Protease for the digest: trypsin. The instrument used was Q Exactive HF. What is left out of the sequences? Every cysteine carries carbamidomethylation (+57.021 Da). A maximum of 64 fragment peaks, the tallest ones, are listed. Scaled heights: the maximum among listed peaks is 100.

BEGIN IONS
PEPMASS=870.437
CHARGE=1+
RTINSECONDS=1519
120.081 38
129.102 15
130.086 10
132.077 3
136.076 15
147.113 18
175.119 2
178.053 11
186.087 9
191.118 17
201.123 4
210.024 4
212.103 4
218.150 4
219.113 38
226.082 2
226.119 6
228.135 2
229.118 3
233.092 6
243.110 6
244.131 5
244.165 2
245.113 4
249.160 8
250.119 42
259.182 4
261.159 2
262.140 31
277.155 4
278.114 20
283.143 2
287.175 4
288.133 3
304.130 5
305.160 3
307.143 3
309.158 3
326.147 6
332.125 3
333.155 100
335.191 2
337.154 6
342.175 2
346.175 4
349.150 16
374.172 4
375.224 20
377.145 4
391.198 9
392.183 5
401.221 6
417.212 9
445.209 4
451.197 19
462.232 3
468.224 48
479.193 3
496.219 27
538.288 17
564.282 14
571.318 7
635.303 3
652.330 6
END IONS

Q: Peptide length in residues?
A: Peptide length = 7 residues.

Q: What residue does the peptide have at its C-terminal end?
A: Lysine, written K.

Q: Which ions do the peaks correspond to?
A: y1 at 147.11; y2 at 262.14; y3 at 375.22; y4 at 538.29; y5 at 652.33; b2 at 219.11; b3 at 333.16; b4 at 496.22; y1-H2O at 129.10; y2-H2O at 244.13; y5-NH3 at 635.30; b4-NH3 at 479.19; a2 at 191.12; a3 at 305.16; a4 at 468.22; internal AN at 186.09; internal ID-CO at 201.12; internal ID at 229.12; internal YI-CO at 249.16; internal NY-CO at 250.12; internal YI at 277.16; internal NY at 278.11; internal ANY at 349.15; internal NYI at 391.20; internal YID at 392.18; internal ANYI at 462.23; imm. F at 120.08; imm. Y at 136.08

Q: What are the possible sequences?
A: FANYIDK
Probability: 99%
Next best: n/a

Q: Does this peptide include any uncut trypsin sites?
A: No missed sites.

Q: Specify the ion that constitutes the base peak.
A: The peak at m/z 333.155 is b3: the first 3 residues (FAN), charge 1+.

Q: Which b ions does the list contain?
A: b2, b3 and b4.